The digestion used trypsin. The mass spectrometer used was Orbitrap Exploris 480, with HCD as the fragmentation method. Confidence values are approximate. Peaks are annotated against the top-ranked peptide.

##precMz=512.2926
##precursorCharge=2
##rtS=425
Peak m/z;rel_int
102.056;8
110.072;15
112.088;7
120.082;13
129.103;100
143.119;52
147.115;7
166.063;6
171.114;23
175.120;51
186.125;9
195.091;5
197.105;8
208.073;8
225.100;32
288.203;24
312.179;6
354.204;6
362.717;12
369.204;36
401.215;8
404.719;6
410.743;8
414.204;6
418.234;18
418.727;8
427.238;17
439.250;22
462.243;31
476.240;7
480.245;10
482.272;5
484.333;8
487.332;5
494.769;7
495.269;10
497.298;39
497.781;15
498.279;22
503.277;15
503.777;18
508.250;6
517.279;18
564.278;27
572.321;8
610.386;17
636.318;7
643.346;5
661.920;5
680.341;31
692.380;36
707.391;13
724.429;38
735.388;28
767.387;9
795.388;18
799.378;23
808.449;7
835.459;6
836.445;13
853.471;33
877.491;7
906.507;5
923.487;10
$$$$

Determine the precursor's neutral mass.
A neutral mass of 1022.571 Da follows from (m/z − 1.00728) × 2.

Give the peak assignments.
* 102.056 = imm(E)
* 110.072 = imm(H)
* 112.088 = imm(R-NH3)
* 143.119 = a2
* 171.114 = b2
* 175.120 = y1
* 186.125 = internal KG
* 195.091 = internal GH
* 312.179 = y2
* 354.204 = y6-NH3++
* 362.717 = y6++
* 369.204 = y3
* 414.204 = b4
* 418.234 = y7-H2O++
* 418.727 = y7-NH3++
* 427.238 = y7++
* 497.298 = y4
* 503.777 = prec-NH3++
* 610.386 = y5
* 707.391 = y6-NH3
* 724.429 = y6
* 835.459 = y7-H2O
* 836.445 = y7-NH3
* 853.471 = y7

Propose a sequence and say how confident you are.
1. GLENLKGHR, probability 0.99

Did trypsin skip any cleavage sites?
1, after K6.

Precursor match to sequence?
The calculated m/z equals 512.2883; accordingly, the error equals +8.3 ppm.